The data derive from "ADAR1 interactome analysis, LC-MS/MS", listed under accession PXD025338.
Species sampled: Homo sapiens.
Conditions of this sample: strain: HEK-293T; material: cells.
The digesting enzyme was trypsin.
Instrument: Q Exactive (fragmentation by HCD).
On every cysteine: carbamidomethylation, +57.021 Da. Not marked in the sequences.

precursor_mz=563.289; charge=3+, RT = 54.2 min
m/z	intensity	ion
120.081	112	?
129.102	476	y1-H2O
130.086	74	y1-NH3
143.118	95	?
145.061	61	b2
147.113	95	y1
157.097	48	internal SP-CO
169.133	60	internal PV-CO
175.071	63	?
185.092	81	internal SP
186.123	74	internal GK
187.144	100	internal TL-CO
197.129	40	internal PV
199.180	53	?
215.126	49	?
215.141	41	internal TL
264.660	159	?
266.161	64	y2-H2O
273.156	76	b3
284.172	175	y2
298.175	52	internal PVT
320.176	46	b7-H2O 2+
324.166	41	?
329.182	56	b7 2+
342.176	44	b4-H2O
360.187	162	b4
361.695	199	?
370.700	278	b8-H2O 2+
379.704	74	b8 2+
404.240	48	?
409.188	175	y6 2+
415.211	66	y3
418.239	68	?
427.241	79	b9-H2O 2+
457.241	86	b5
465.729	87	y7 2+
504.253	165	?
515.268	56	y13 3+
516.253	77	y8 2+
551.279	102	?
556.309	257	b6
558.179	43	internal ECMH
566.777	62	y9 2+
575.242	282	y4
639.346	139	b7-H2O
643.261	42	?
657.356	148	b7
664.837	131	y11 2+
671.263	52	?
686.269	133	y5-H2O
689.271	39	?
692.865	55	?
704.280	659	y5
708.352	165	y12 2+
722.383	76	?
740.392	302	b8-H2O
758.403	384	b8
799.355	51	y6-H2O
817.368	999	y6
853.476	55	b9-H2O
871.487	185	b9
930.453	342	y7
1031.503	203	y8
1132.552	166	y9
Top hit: SGKSPVTTLLECMHK, very high
Molecular formula: C71H122N20O23S2
Calculated monoisotopic mass: 1686.8433 Da
Share of listed intensity explained: 84%
Backbone bonds with an ion: 13 of 14
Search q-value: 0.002
From protein: Double-stranded RNA-specific adenosine deaminase (ADAR, P55265)
Residues: 611-625
Protein's organism: Homo sapiens
Neutral mass: 1686.845 Da